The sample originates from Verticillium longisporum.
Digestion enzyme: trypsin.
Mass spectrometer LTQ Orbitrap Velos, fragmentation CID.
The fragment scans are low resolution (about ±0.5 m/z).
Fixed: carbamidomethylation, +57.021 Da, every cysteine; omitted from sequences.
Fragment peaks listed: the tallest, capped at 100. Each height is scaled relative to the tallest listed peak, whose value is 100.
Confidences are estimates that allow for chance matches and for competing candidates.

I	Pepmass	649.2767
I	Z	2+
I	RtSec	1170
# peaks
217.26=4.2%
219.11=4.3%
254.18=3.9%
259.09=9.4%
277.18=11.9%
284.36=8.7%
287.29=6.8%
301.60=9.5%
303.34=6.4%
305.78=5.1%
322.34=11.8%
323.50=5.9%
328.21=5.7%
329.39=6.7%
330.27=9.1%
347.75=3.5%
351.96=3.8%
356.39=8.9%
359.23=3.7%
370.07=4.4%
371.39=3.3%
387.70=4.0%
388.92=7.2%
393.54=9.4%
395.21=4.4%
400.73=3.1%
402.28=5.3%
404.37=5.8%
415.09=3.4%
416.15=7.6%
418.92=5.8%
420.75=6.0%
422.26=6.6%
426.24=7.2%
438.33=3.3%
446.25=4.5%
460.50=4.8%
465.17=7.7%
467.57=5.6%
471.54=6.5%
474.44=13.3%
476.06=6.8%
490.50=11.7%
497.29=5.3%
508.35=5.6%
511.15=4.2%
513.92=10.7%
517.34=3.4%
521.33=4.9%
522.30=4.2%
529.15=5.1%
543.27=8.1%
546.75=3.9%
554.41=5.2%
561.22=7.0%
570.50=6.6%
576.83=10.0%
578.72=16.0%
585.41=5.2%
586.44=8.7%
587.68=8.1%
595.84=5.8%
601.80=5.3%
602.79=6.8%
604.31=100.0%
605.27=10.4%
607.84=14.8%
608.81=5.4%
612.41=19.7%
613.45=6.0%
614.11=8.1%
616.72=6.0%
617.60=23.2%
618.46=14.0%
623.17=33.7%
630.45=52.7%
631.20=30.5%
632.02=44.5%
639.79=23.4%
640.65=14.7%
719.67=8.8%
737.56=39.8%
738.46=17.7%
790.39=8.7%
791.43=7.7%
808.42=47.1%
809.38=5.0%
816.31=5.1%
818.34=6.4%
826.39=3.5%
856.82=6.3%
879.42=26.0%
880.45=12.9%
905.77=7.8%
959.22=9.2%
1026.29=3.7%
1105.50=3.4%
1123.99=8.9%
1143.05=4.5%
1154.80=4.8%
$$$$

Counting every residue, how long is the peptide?
Its length is 12 residues.

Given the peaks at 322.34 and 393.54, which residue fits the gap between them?
Taking the difference yields 71.20, in agreement with alanine (A), residue mass 71.04.

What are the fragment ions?
y2 +FR 322.34 | y3 +A 393.54 | y4 +D 508.35 | y5 +D 623.17 | y6 +N 737.56 | y7 +A 808.42 | y8 +A 879.42 | y9++ +M[Oxidation] 513.92 | y11++ +AE 614.11 | b6 561.22 | b8 +ND 790.39 | b3-H2O 254.18 | b6-H2O 543.27 | b11-H2O 1105.50 | b5 or y4-H2O 490.50 | y6 M+1 738.46 | y7 M+1 809.38 | y8 M+1 880.45

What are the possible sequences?
AAEM[Oxidation]AANDDAFR
Confidence: 0.99

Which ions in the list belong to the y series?
y2, y3, y4, y5, y6, y7, y8, y9 and y11.

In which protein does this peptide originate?
NodB homology domain-containing protein (BN1708_005094, A0A0G4M7P9), residues 185 to 196; the same sequence is also encoded elsewhere (other genes: 4).

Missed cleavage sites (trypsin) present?
No missed sites.

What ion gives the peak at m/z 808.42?
Assignment for m/z 808.42: y7, i.e. the last 7 residues (ANDDAFR), charge 1+.